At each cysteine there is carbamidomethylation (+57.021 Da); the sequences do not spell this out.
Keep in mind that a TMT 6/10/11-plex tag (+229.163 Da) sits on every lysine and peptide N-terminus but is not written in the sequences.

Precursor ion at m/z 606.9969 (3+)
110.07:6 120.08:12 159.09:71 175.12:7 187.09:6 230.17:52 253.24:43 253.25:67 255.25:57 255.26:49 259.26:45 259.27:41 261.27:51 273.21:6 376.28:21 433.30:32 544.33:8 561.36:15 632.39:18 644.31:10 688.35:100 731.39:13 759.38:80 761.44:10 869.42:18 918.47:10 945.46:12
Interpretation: ATNGDAWLEAQGK
Confidence: confident, 99%
Not ruled out: n/a
Precursor error: +0.6 ppm
Share of listed intensity explained: 51%
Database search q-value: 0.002
Protein: Molecular chaperone DnaK (MGAL_10B029984, A0A8B6FW92)
Species: Mytilus galloprovincialis
Residues the ladder does not order: A1-D5
Peak identities: b5 (688.35); b6 (759.38); W immonium (159.09); intact tag (230.17); y2 (433.30); y1 (376.28); y4 (632.39); y3 (561.36); a6 (731.39); b7 (945.46); y5 (761.44); y3-NH3 (544.33); a1 (273.21)

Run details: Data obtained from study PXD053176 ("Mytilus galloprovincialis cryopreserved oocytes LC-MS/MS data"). The sample was taken from Mytilus galloprovincialis. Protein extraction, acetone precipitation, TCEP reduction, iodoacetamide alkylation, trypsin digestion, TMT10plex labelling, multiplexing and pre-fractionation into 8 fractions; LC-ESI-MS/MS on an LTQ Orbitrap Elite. Sample conditions: material: oocytes; multiplexed conditions: seawater control, DMSO 1.5 M, ethylene glycol 1.5 M, each cryoprotectant with flash freezing or monitored slow freezing; fraction: 4. Cleavage enzyme: trypsin. What were the spectra measured on? LTQ Orbitrap Elite.